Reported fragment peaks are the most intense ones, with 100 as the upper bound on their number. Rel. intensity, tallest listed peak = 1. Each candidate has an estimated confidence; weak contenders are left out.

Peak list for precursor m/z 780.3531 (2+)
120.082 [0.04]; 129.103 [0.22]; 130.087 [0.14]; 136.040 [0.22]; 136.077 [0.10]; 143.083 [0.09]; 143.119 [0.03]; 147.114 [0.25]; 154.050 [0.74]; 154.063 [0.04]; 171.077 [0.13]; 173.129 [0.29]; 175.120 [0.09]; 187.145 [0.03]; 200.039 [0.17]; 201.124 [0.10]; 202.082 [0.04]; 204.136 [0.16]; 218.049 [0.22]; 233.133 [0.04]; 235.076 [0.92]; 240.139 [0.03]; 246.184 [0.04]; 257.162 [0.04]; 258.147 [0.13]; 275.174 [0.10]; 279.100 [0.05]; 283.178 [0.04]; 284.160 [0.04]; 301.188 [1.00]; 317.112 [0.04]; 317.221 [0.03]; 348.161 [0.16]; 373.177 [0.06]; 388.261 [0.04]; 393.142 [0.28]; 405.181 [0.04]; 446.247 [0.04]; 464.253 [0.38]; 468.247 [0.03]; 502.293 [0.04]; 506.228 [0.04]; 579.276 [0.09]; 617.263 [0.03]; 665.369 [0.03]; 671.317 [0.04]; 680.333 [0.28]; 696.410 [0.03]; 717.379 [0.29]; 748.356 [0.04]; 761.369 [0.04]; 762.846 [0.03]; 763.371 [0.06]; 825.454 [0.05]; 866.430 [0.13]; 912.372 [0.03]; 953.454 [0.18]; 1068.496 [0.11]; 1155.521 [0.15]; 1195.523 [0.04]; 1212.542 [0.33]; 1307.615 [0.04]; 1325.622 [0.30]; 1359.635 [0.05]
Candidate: SM(+15.99)LGSDSSVTDYPGK, 99%
Formula: C64H102N16O27S | Calculated mass: 1558.6821 Da | Share of listed intensity explained: 64% | Cleavages seen: 12 of 14 | Protein: Phosphoglycerate mutase-like protein 1 (At5g64460, Q9FGF0) | Residues: 247-261 | Species: Arabidopsis thaliana | Order taken from the database: S1-M2, S8-V9
Peak annotations: 129.103 -> y(1)-18 | 130.087 -> y(1)-17 | 136.077 -> immonium Y | 147.114 -> y(1) | 171.077 -> b(2)-64 | 173.129 -> VT-28 internal | 201.124 -> VT internal | 204.136 -> y(2) | 235.076 -> b(2) | 258.147 -> LGS internal | 279.100 -> DY internal | 283.178 -> y(3)-18 | 284.160 -> y(3)-17 | 301.188 -> y(3) | 348.161 -> b(3) | 405.181 -> b(4) | 464.253 -> y(4) | 579.276 -> y(5) | 680.333 -> y(6) | 748.356 -> precursor-64(2+) | 866.430 -> y(8) | 953.454 -> y(9) | 1068.496 -> y(10) | 1155.521 -> y(11) | 1195.523 -> y(12)-17 | 1212.542 -> y(12) | 1307.615 -> y(13)-18 | 1325.622 -> y(13)

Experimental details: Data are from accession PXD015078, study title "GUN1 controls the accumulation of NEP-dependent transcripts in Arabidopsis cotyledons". Species sampled: Arabidopsis thaliana. Conditions of this sample: strain: Col-0; genotype: wild type; material: seedlings (cotyledons); treatment: none (no lincomycin); time: 6 days after sowing; extract: soluble protein fraction. Digestion of the proteins employed trypsin. What were the spectra measured on? Q Exactive.